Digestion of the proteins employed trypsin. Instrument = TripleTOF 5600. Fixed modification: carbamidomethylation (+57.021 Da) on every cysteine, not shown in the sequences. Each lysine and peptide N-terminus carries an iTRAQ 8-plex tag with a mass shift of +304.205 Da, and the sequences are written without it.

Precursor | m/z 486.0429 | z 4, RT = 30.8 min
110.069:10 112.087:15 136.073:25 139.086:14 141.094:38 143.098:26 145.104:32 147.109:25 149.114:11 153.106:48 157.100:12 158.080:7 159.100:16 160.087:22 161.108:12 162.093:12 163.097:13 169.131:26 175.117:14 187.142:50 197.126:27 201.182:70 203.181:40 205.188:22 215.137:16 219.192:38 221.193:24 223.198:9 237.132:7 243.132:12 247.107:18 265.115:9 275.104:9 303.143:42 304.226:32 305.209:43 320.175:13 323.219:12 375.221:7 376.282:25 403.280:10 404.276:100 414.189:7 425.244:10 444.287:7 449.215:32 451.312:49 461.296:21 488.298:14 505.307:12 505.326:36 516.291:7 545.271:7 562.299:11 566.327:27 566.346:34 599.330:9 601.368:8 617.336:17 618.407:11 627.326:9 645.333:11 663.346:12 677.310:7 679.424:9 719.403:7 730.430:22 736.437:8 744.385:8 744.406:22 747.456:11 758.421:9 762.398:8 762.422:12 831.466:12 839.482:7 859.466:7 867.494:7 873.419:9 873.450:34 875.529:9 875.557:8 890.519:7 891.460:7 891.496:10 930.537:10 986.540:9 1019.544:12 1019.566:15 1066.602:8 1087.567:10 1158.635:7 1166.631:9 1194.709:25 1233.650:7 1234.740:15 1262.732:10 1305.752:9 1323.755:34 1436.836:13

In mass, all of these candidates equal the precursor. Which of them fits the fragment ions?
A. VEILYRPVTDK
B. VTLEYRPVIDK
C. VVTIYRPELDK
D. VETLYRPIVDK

(B)

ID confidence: almost certain, 99%
Assignments: 451.312 y1, 566.346 y2, 679.424 y3, 875.557 y5, 1194.709 y7, 1323.755 y8, 1436.836 y9, 404.276 b1, 505.326 b2, 618.407 b3, 747.456 b4, 1066.602 b6, 1262.732 b8, 1305.752 y8-H2O, 376.282 a1, 1234.740 a8, 449.215 internal EYR, 516.291 internal YRPV, 562.299 internal LEYR, 112.087 Imm-R-NH3, 136.073 Imm-Y, 305.209 tag ion